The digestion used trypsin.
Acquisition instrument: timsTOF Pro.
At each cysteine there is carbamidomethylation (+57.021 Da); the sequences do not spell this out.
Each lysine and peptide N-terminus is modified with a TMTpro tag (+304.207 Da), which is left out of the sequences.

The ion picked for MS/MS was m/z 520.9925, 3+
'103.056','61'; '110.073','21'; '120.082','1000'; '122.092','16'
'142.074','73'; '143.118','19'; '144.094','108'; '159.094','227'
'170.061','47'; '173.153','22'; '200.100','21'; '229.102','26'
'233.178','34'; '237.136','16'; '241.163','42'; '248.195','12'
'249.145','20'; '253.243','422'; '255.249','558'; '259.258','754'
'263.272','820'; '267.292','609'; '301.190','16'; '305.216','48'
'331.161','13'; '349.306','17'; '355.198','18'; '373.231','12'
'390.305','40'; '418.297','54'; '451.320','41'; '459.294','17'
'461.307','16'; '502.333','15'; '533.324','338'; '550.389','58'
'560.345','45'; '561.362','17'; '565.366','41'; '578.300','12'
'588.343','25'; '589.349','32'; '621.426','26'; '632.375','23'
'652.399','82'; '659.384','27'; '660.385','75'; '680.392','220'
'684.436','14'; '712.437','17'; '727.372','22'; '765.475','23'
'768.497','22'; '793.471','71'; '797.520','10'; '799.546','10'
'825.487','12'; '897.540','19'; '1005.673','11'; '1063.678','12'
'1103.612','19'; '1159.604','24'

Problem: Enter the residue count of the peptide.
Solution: Peptide length = 8 residues.

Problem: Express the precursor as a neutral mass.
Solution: That works out to 1559.956 Da: (m/z − 1.00728) × 3.

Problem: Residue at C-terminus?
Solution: Lysine [K].

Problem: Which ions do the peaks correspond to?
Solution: y1 +K 451.320 | y2 +V 550.389 | y3 +A 621.426 | y4 +F 768.497 | b1 +L 418.297 | b2 +D 533.324 | b3 +F 680.392 | b4 +I 793.471 | a1 390.305 | a3 652.399 | imm(F) 120.082 | intact tag 305.216

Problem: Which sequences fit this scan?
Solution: LDFIFAVK
Match probability: 99%

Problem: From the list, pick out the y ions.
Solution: y1, y2, y3 and y4.

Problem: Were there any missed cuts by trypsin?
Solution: No site was missed.